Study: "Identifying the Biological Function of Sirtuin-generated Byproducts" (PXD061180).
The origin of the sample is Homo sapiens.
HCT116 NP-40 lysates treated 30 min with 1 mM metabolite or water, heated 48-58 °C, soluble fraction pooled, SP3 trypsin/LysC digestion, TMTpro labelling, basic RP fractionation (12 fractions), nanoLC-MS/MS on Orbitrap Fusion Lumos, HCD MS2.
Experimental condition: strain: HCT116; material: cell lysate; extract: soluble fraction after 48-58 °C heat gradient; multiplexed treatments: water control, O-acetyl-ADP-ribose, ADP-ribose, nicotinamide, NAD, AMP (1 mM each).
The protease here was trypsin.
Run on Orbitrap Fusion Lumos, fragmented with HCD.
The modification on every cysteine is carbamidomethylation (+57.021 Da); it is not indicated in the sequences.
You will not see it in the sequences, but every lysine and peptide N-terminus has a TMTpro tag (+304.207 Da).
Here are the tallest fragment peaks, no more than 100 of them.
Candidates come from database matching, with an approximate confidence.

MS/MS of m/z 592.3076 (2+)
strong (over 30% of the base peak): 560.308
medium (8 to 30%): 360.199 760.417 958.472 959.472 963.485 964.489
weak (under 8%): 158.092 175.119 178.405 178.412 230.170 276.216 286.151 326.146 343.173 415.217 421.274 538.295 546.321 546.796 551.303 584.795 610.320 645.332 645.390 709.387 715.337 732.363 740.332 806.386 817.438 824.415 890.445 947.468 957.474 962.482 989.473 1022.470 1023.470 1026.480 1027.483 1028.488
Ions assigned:
158.092: y1-NH3
175.119: y1
286.151: y2-NH3
343.173: y3-NH3
360.199: y3
546.321: b3-CH4SO
560.308: precursor-CH4SO++
610.320: b3
645.332: y6
645.390: b4-CH4SO
709.387: b4
715.337: y7-NH3
732.363: y7
760.417: b5-CH4SO
817.438: b6-CH4SO
824.415: b5
Leading candidate: M[Oxidation]SAVDGQR
How sure: 0.99
Elemental formula: C41[13C]7H83N13[15N]2O17S
Explained intensity: 62%
Cleavages seen: 6 of 7
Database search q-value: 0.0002
Taxon: Homo sapiens
Observed mass: 1182.601 Da